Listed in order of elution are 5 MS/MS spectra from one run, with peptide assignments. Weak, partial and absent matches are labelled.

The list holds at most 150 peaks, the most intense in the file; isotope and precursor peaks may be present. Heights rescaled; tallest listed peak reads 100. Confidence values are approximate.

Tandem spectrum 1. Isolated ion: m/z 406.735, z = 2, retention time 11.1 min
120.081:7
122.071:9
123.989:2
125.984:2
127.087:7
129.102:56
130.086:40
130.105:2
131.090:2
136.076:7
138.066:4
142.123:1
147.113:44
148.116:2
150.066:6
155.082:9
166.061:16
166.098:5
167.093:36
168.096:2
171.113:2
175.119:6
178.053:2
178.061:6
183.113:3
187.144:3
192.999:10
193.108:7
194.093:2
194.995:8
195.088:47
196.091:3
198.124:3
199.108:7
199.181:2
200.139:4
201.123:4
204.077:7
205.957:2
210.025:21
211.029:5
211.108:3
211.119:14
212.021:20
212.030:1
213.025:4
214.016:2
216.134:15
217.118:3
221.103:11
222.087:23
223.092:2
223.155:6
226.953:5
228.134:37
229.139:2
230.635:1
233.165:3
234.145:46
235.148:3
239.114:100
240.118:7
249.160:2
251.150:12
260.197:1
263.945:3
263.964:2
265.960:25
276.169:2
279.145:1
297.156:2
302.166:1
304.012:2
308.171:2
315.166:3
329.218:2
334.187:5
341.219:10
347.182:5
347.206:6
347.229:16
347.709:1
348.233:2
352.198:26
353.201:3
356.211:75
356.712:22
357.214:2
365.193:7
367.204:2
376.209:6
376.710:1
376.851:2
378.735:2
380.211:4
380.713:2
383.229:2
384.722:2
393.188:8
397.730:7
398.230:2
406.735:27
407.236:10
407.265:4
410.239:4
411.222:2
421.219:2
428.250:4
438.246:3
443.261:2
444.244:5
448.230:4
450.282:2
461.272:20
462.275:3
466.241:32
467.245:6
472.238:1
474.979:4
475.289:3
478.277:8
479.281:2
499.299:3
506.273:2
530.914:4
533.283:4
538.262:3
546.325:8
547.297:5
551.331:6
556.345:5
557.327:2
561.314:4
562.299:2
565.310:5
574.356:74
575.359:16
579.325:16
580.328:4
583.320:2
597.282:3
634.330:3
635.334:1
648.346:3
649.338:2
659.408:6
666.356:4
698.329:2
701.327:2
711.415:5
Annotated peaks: 147.113 -> y1 +K, 234.145 -> y2 +S, 347.229 -> y3 +L, 365.193 -> b3 +HNI, 466.241 -> b4 +T, 579.325 -> b5 +L, 666.356 -> b6 +S, 129.102 -> y1-H2O, 130.086 -> y1-NH3, 216.134 -> y2-H2O, 217.118 -> y2-NH3, 329.218 -> y3-H2O, 347.182 -> b3-H2O, 448.230 -> b4-H2O, 561.314 -> b5-H2O, 562.299 -> b5-NH3, 648.346 -> b6-H2O, 438.246 -> a4, 551.331 -> a5, 397.730 -> prec-H2O(2+), 406.735 -> prec(2+), 130.105 -> y1-H2O isotope, 131.090 -> y1-NH3 isotope, 148.116 -> y1 isotope, 235.148 -> y2 isotope, 348.233 -> y3 isotope, 398.230 -> prec-H2O(2+) isotope, 407.236 -> prec(2+) isotope, 467.245 -> b4 isotope, 580.328 -> b5 isotope
Proposed sequence: HNITLSK
Confidence in the match: long shot, 30%

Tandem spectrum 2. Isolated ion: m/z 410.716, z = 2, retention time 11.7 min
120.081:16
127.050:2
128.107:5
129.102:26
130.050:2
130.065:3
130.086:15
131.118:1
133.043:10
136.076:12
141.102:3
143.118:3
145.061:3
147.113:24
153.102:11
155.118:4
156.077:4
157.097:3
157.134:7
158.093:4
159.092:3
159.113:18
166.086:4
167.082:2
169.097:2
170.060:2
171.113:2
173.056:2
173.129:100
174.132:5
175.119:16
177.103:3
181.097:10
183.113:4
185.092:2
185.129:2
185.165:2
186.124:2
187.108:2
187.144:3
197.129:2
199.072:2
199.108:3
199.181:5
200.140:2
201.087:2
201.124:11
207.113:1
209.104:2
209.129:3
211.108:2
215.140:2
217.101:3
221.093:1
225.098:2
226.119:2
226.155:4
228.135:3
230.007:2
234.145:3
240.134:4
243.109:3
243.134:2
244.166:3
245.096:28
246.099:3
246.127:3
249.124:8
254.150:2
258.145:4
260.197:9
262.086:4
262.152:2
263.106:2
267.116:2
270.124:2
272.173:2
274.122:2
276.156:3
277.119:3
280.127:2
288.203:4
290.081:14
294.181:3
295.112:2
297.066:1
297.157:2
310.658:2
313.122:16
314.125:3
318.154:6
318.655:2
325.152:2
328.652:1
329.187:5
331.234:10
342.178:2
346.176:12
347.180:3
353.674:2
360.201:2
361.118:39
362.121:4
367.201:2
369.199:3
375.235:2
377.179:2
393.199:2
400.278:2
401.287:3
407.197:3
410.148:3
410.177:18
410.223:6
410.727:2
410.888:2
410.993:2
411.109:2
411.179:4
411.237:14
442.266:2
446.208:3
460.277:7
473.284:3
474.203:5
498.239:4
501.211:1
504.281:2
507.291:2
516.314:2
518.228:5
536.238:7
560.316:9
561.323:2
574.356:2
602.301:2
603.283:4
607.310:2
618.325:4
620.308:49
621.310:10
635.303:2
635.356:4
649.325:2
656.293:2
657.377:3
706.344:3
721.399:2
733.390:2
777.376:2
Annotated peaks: 147.113 -> y1 +K, 260.197 -> y2 +L, 331.234 -> y3 +A, 460.277 -> y4 +E, 620.308 -> y5 +C[+57.0215], 310.658 -> y5(2+), 733.390 -> y6 +L, 367.201 -> y6(2+), 201.124 -> b2 +SL, 129.102 -> y1-H2O, 130.086 -> y1-NH3, 442.266 -> y4-H2O, 602.301 -> y5-H2O, 603.283 -> y5-NH3, 183.113 -> b2-H2O, 173.129 -> a2, 361.118 -> internal C[+57.0215]EA, 474.203 -> internal LC[+57.0215]EA, 133.043 -> imm. C(cam), 174.132 -> a2 isotope, 362.121 -> internal C[+57.0215]EA isotope, 621.310 -> y5 isotope
Proposed sequence: SLC[+57.0215]EALK
Confidence in the match: near certain, 99%
Protein match: NACHT, LRR and PYD domains-containing protein 14 (NLRP14, Q86W24)
Probable second peptide in the scan: DGLEMEK/2 at m/z 411.19, with 173.056 -> b2, 276.156 -> y2, 407.197 -> y3, 536.238 -> y4, 649.325 -> y5, 706.344 -> y6

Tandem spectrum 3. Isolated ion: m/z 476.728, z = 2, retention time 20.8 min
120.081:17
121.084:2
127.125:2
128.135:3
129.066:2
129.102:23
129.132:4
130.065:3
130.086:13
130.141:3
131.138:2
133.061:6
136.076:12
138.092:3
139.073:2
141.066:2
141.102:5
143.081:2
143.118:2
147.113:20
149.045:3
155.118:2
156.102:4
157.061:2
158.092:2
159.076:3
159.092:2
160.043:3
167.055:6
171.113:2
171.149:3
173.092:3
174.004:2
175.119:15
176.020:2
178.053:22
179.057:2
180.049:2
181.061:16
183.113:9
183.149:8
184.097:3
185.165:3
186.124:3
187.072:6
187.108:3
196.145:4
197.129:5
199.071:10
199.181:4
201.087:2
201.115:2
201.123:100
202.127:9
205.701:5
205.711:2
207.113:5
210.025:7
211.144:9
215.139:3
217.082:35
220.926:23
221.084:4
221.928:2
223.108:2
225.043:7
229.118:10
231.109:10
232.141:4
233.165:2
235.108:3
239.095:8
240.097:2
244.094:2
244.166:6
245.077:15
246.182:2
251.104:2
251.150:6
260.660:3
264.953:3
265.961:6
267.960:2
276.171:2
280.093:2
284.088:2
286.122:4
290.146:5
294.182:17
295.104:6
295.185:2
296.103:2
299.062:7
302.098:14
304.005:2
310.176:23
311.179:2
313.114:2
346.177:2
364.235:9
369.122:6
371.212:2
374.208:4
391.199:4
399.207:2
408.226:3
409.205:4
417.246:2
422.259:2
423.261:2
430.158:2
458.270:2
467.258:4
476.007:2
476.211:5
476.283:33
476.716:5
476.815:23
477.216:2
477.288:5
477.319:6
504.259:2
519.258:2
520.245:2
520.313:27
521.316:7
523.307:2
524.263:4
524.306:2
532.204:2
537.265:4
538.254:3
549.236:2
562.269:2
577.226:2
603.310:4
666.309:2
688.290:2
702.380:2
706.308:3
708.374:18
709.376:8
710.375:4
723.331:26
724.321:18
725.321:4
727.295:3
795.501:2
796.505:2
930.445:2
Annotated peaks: 147.113 -> y1 +K, 310.176 -> y2 +Y, 423.261 -> y3 +I, 520.313 -> y4 +P, 260.660 -> y4(2+), 708.374 -> y6 +GM, 245.077 -> b2 +DE, 302.098 -> b3 +G, 129.102 -> y1-H2O, 130.086 -> y1-NH3, 346.177 -> y6-NH3(2+), 284.088 -> b3-H2O, 217.082 -> a2, 286.122 -> internal GMP, 374.208 -> internal PIY, 399.207 -> internal GMPI, 136.076 -> imm. Y, 311.179 -> y2 isotope, 521.316 -> y4 isotope, 709.376 -> y6 isotope, 710.375 -> y6 2nd isotope
Proposed sequence: DEGMPIYK
Confidence in the match: near certain, 98%
Protein match: DnaJ homolog subfamily A member 4 (DNAJA4, Q8WW22)

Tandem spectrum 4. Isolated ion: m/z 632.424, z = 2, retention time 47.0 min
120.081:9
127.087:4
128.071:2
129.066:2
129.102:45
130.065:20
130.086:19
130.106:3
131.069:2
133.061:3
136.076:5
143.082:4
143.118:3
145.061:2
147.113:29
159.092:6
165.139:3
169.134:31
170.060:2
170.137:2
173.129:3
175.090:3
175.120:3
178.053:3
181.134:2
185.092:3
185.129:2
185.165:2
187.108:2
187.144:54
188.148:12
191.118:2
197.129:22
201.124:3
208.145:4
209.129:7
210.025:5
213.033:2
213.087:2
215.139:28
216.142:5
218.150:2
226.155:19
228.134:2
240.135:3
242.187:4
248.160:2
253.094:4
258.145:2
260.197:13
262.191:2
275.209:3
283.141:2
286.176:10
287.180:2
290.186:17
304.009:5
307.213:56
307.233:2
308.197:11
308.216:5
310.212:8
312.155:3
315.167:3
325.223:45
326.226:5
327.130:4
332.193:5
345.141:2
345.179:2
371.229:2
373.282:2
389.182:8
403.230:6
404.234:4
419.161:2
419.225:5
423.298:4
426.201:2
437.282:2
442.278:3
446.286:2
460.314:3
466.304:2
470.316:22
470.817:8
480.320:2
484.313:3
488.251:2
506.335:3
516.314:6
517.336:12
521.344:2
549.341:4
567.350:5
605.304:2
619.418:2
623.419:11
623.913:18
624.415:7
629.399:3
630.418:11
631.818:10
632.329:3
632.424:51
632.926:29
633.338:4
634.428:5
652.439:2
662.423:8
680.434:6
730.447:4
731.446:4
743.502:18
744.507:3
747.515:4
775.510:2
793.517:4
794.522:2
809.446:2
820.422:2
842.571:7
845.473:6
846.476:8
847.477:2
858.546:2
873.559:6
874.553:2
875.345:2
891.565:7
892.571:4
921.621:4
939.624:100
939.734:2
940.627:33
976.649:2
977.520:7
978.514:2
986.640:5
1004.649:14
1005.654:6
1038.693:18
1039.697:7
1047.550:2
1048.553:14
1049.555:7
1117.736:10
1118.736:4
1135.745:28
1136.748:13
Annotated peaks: 147.113 -> y1 +K, 260.197 -> y2 +L, 373.282 -> y3 +L, 460.314 -> y4 +S, 517.336 -> y5 +G, 630.418 -> y6 +L, 743.502 -> y7 +L, 842.571 -> y8 +V, 939.624 -> y9 +P, 470.316 -> y9(2+), 1038.693 -> y10 +V, 1135.745 -> y11 +P, 226.155 -> b2 +KP, 325.223 -> b3 +V, 521.344 -> b5 +PV, 634.428 -> b6 +L, 747.515 -> b7 +L, 891.565 -> b9 +GS, 446.286 -> b9(2+), 1004.649 -> b10 +L, 1117.736 -> b11 +L, 129.102 -> y1-H2O, 130.086 -> y1-NH3, 242.187 -> y2-H2O, 921.621 -> y9-H2O, 208.145 -> b2-H2O, 209.129 -> b2-NH3, 307.213 -> b3-H2O, 308.197 -> b3-NH3, 873.559 -> b9-H2O, 437.282 -> b9-H2O(2+), 986.640 -> b10-H2O, 976.649 -> a10, 623.419 -> prec-H2O(2+), 623.913 -> prec-NH3(2+), 632.424 -> prec(2+), 145.061 -> internal GS, 169.134 -> internal PV-CO, 173.129 -> internal SL-CO, 197.129 -> internal PV, 201.124 -> internal SL, 240.135 -> internal LGS-H2O, 258.145 -> internal LGS, 310.212 -> internal PVL, 371.229 -> internal LLGS, 423.298 -> internal PVLL, 480.320 -> internal PVLLG, 506.335 -> internal PVPVL, 567.350 -> internal PVLLGS, 619.418 -> internal PVPVLL, 130.106 -> y1-H2O isotope, 170.137 -> internal PV-CO isotope, 308.216 -> b3-H2O isotope, 326.226 -> b3 isotope, 470.817 -> y9(2+) isotope, 624.415 -> prec-NH3(2+) isotope, 632.926 -> prec(2+) isotope, 744.507 -> y7 isotope, 892.571 -> b9 isotope, 940.627 -> y9 isotope, 1005.654 -> b10 isotope, 1039.697 -> y10 isotope, 1118.736 -> b11 isotope, 1136.748 -> y11 isotope
Proposed sequence: KPVPVLLGSLLK
Confidence in the match: near certain, 99%
Protein match: NACHT, LRR and PYD domains-containing protein 7 (NLRP7, Q8WX94)
Probable second peptide in the scan: TLAMDTILANAK/2 at m/z 631.34, with 215.139 -> b2, 218.150 -> y2, 286.176 -> b3, 332.193 -> y3, 403.230 -> y4, 516.314 -> y5, 629.399 -> y6, 730.447 -> y7, 845.473 -> y8, 1047.550 -> y10

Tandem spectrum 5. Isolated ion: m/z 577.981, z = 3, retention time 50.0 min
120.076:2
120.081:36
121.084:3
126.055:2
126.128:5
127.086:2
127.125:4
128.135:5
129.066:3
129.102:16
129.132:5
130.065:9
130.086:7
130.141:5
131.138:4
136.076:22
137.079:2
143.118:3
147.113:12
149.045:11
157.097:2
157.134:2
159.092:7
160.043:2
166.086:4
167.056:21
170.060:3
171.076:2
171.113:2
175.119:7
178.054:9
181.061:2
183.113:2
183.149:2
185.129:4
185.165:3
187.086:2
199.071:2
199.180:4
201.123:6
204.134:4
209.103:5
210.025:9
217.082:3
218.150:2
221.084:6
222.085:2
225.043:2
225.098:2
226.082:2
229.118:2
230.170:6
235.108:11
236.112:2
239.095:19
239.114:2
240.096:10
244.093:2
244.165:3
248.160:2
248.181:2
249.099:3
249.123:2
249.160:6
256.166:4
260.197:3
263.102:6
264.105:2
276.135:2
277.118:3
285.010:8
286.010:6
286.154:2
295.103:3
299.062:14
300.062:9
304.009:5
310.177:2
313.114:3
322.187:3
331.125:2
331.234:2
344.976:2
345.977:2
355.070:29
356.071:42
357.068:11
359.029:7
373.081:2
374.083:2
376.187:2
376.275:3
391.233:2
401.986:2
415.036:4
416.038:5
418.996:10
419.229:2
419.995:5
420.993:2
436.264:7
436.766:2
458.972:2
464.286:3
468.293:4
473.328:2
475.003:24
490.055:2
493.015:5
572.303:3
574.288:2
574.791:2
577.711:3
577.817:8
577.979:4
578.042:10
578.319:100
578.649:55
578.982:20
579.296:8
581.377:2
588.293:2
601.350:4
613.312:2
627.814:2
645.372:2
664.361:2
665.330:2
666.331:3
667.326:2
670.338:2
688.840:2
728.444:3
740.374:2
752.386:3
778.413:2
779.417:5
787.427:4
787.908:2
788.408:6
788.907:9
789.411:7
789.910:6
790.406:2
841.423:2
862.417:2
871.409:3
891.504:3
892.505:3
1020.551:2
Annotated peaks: 147.113 -> y1 +K, 260.197 -> y2 +I, 331.234 -> y3 +A, 468.293 -> y4 +H, 581.377 -> y5 +L, 728.444 -> y6 +F, 891.504 -> y7 +Y, 1020.551 -> y8 +E, 664.361 -> y11(2+) +HAV, 613.312 -> b5, 841.423 -> b7 +VE, 129.102 -> y1-H2O, 130.086 -> y1-NH3, 249.160 -> a2, 572.303 -> prec-NH3(3+), 577.979 -> prec(3+), 120.081 -> imm. F, 136.076 -> imm. Y, 121.084 -> imm. F isotope, 137.079 -> imm. Y isotope, 892.505 -> y7 isotope
Proposed sequence: LYQHAVEYFLHAIK
Confidence in the match: near certain, 99%
Protein match: Vacuolar protein sorting-associated protein 4A (VPS4A, Q9UN37)

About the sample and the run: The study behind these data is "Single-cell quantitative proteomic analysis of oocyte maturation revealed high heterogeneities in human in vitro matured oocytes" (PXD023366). Origin (species): Homo sapiens. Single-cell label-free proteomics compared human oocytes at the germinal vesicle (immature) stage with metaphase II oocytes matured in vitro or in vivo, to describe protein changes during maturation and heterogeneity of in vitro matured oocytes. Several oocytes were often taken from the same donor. Sample details: material: oocyte (single cell); time: germinal vesicle stage; treatment: none (immature). Proteins were subjected to digestion with trypsin. MS2 spectra: HCD, acquired on Q Exactive HF.